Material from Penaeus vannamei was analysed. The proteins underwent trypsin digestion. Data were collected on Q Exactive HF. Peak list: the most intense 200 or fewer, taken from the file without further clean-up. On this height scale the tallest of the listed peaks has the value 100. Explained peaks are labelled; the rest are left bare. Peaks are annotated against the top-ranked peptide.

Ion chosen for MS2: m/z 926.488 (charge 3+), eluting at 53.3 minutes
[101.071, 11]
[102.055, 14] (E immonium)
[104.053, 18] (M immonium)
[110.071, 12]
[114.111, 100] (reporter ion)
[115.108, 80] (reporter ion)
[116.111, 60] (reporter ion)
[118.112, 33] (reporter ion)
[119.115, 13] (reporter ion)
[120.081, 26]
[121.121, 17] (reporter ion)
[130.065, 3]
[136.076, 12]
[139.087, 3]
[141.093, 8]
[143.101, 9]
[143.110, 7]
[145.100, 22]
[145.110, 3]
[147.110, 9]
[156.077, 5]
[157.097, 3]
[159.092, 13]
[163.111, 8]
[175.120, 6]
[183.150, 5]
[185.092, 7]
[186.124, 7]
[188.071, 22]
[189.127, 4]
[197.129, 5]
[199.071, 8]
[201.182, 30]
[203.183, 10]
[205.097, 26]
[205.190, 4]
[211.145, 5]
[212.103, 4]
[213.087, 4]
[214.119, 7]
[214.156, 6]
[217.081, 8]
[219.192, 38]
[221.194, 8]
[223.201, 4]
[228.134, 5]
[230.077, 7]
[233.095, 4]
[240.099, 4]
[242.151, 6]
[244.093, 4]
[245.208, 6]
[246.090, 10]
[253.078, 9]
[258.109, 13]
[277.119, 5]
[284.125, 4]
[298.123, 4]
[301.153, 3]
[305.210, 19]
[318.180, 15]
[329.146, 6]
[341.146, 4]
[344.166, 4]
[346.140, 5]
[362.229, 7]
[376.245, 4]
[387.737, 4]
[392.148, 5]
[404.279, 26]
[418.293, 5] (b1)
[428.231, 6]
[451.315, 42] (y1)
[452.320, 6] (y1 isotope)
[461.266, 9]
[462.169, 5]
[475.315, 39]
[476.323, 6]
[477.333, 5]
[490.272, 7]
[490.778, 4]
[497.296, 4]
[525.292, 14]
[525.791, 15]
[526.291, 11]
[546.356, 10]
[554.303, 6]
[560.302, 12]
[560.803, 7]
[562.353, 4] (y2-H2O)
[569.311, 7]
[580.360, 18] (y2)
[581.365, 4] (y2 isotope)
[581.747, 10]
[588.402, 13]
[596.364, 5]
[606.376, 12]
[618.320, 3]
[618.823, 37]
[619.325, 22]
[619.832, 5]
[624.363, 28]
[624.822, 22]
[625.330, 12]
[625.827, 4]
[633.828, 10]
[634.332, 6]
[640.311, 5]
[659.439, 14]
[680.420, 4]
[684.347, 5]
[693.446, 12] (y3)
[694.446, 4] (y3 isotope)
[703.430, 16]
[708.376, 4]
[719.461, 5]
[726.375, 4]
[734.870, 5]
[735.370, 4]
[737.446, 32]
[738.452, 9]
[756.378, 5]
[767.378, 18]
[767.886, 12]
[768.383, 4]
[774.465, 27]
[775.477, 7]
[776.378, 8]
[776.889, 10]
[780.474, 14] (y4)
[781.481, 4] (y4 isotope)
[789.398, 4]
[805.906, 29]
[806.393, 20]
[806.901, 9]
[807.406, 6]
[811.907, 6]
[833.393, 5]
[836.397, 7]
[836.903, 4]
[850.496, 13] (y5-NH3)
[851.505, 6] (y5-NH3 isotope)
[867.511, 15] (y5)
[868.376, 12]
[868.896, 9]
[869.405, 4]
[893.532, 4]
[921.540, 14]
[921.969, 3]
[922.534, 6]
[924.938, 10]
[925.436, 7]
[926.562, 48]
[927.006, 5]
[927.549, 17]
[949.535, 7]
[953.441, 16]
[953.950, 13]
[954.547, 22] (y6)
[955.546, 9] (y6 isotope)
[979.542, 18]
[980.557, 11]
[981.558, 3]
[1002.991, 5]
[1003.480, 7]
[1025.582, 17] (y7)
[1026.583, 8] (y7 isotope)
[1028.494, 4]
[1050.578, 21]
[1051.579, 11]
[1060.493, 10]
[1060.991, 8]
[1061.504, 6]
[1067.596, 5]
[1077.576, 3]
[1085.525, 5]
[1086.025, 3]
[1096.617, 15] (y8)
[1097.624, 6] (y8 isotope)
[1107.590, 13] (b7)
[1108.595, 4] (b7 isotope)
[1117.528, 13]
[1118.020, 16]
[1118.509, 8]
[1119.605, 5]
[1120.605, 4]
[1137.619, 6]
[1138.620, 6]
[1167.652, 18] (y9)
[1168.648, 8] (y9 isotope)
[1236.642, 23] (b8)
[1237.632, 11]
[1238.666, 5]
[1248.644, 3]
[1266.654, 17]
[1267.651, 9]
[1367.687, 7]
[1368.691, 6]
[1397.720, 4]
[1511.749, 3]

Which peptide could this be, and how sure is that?
[iTRAQ8plex]-IALDFENEM[Oxidation]NIAAASSSLEK[iTRAQ8plex] 99%

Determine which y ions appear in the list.
y1, y2, y3, y4, y5, y6, y7, y8 and y9.

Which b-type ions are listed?
b1, b7 and b8.